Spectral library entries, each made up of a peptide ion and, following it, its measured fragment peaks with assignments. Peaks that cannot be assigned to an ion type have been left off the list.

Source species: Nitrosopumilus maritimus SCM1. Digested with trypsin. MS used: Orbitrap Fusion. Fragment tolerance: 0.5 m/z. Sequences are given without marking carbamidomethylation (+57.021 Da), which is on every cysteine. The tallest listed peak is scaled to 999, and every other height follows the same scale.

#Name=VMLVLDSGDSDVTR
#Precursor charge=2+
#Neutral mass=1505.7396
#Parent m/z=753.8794
#|m/z|интенсивность|отнесение
1|175.14|49|y1
2|203.17|283|a2
3|213.14|117|b2-H2O
4|231.12|553|b2
5|276.17|46|y2
6|326.25|30|b3-H2O
7|344.18|672|b3
8|357.27|24|y3-H2O
9|375.32|77|y3
10|415.33|111|a4
11|425.30|30|b4-H2O
12|443.33|142|b4
13|528.36|27|a5
14|577.33|130|y5
15|578.29|32|y5+i
16|692.40|50|y6
17|749.46|163|y7
18|750.32|43|y7+i
19|836.47|380|y8
20|837.41|113|y8+i
21|933.45|33|y9-H2O
22|951.46|757|y9
23|952.47|217|y9+i
24|1046.54|47|y10-H2O
25|1064.59|999|y10
26|1065.54|429|y10+i
27|1163.64|414|y11
28|1164.61|150|y11+i
29|1276.69|243|y12
30|1277.64|184|y12+i
Probability: 0.99

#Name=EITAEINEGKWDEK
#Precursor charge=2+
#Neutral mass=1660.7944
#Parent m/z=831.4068
#|m/z|интенсивность|отнесение
1|147.09|173|y1
2|215.13|732|a2
3|243.19|223|b2
4|258.18|178|y2-H2O
5|276.22|542|y2
6|326.18|322|b3-H2O
7|344.18|218|b3
8|397.22|355|b4-H2O
9|415.25|174|b4
10|544.28|299|b5
11|577.33|243|y4
12|710.42|884|y12^2
13|762.45|391|y6
14|766.93|216|y13^2
15|822.41|872|prec-H2O^2
16|891.52|227|y7
17|900.47|999|b8
18|901.44|217|b8+i
19|1005.53|650|y8
20|1006.52|229|y8+i
21|1101.58|170|y9-NH3
22|1118.58|646|y9
23|1119.58|245|y9+i
24|1247.63|601|y10
25|1248.65|182|y10+i
26|1318.71|331|y11
27|1386.67|207|b12
28|1419.73|517|y12
29|1420.65|215|y12+i
Probability: 0.99

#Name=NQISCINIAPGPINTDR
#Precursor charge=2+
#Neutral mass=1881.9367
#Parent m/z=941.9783
#|m/z|интенсивность|отнесение
1|175.11|36|y1
2|226.10|61|b2-NH3
3|243.13|213|b2
4|356.22|173|b3
5|425.28|30|b4-H2O
6|443.23|89|b4
7|505.26|44|y4
8|585.36|32|b5-H2O
9|586.30|34|b5-NH3
10|603.33|45|b5
11|715.41|60|y6
12|716.40|58|b6
13|772.45|39|y7
14|813.41|39|b7-NH3
15|830.45|44|b7
16|852.50|44|y8-NH3
17|869.56|999|y8
18|870.49|259|y8+i
19|926.51|69|b8-NH3
20|997.51|50|b9-NH3
21|998.51|27|b9-NH3+i
22|1014.52|36|b9
23|1015.68|27|b9+i
24|1053.62|119|y10
25|1054.58|27|y10+i
26|1167.71|302|y11
27|1168.65|83|b11
28|1280.82|125|y12
29|1281.79|36|y12+i
30|1440.78|90|y13
31|1441.77|34|y13+i
32|1527.86|285|y14
33|1528.83|110|y14+i
34|1640.92|44|y15
35|1641.94|36|y15+i
Probability: 0.99

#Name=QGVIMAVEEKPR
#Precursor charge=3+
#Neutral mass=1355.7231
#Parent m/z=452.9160
#|m/z|интенсивность|отнесение
1|168.07|75|b2-H2O
2|169.10|142|b2-NH3
3|175.14|197|y1
4|186.14|63|b2
5|255.18|47|y2-NH3
6|267.16|73|b3-H2O
7|272.21|270|y2
8|285.18|64|b3
9|320.71|249|y8^3 or y5-H2O^2
10|329.72|52|y5^2
11|379.27|294|y6^2
12|381.30|169|b4-NH3
13|400.31|253|y3
14|401.31|69|y3+i
15|414.73|330|y7^2 or b8^2
16|447.14|404|prec-H2O^3
17|480.26|442|y8^2
18|511.34|245|b5-H2O or y4-H2O
19|529.38|425|y4
20|530.35|138|y4+i
21|536.84|134|y9^2
22|582.37|410|b6-H2O
23|583.35|171|b6-H2O+i
24|600.33|42|b6
25|640.41|116|y5-H2O
26|658.39|999|y5
27|659.38|366|y5+i
28|681.44|60|b7-H2O
29|757.44|398|y6
30|758.45|139|y6+i
31|828.51|476|y7 or b8
32|959.55|174|y8
33|960.50|62|y8+i
Probability: 0.99

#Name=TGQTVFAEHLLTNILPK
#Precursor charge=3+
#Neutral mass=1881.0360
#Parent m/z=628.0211
#|m/z|интенсивность|отнесение
1|147.09|100|y1
2|159.10|371|b2
3|226.16|182|y2-H2O
4|244.16|999|y2
5|287.18|189|b3
6|357.24|143|y3
7|370.18|149|b4-H2O
8|388.23|75|b4
9|524.80|119|y9^2
10|584.44|92|y5
11|622.21|150|prec-H2O^3
12|624.88|195|y11^2
13|685.44|175|y6
14|698.90|411|y12^2
15|747.97|223|y13^2
16|798.55|578|y7
17|891.03|110|y16^2
18|911.59|177|y8
19|912.56|101|y8+i
20|1048.64|124|y9
21|1049.70|86|y9+i
22|1395.84|82|y12
Probability: 0.99

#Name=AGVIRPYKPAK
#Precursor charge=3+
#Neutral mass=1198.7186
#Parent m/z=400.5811
#|m/z|интенсивность|отнесение
1|129.14|999|b2
2|136.10|71|imm Y
3|147.15|317|y1
4|218.15|114|y2
5|297.25|106|y3-H2O
6|315.27|505|y3
7|426.34|176|y4-NH3
8|486.86|279|y8^2
9|536.44|184|y9^2
10|564.89|490|y10^2
11|703.48|297|y6
12|704.42|141|y6+i
13|757.52|143|b7
14|758.50|69|b7+i
15|982.58|95|b9
16|983.67|62|b9+i
Probability: 0.99